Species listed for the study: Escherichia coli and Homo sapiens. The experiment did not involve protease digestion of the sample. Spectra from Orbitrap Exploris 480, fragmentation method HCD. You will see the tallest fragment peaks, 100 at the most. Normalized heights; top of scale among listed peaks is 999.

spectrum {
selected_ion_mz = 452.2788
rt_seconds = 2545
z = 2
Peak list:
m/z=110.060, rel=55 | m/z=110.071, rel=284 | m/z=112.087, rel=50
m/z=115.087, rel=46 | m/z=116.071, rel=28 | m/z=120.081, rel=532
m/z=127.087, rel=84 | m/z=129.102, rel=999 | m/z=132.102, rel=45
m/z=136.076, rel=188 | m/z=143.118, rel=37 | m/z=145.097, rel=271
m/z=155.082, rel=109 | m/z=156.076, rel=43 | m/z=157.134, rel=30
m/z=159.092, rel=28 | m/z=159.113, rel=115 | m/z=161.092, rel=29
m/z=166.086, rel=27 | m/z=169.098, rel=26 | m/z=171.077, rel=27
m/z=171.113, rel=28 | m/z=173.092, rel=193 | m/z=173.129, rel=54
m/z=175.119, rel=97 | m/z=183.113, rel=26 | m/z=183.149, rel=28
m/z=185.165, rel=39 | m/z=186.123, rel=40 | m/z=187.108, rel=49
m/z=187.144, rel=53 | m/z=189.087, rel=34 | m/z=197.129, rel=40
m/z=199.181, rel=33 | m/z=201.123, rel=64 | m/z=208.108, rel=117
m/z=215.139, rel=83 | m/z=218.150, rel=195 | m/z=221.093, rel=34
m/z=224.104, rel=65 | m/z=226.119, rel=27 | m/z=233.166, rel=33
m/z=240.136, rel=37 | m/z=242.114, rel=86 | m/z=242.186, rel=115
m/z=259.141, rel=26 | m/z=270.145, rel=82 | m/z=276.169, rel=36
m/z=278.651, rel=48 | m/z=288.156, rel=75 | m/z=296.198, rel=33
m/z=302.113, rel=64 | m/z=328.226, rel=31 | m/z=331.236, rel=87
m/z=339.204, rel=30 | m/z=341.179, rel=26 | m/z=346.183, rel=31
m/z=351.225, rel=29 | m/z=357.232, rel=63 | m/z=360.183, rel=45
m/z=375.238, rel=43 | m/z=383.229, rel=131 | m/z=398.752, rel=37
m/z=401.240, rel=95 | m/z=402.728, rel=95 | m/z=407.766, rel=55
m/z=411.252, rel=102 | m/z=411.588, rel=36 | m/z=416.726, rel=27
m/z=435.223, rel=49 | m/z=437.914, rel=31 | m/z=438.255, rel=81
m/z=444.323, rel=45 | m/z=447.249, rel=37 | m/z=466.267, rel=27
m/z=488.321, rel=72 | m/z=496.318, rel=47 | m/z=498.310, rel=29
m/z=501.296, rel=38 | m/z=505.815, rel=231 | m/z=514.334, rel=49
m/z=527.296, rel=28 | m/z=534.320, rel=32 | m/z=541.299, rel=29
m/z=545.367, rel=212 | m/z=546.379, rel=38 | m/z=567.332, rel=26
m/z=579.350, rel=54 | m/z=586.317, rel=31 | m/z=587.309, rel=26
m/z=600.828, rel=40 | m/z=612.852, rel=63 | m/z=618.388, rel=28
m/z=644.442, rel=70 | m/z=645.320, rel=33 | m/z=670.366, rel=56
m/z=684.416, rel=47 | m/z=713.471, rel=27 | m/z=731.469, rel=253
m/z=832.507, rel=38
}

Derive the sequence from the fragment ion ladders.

From precursor m/z 452.2788 and charge 2+, the neutral mass comes to 902.543 Da.

For the y series, read from the C-terminus and start from water plus a proton (19.018):
y2 218.150: +199.132 = a gap that fits A + K (order open)
y3 331.236: +113.086 = L/I
y4 444.323: +113.087 = L/I
y5 545.367: +101.044 = T
y6 644.442: +99.075 = V
y7 731.469: +87.027 = S
y8 832.507: +101.038 = T
Last y -> MH+ (whole peptide): 71.04 = A

Together the steps give ATSVTLL<199.132>, with each open stretch written as its mass. Leu and Ile weigh the same, so both are written L.

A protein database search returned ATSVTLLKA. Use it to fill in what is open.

199.132 Da is KA, whose residues add up to 199.132.
Peptide mass: 902.544 Da (calculated).

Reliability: 0.99
Ions assigned: 145.097: a2, 731.469: y7, 545.367: y5, 218.150: y2, 173.092: b2, 155.082: b2-18, 401.240: internal SVTL, 331.236: y3, 242.114: b3-18, 270.145: internal TSV-18, 288.156: internal TSV, 644.442: y6, 201.123: y2-17, 357.232: y7-18^2, 444.323: y4, 832.507: y8, 398.752: b8-18^2, 328.226: internal TLL, 341.179: b4-18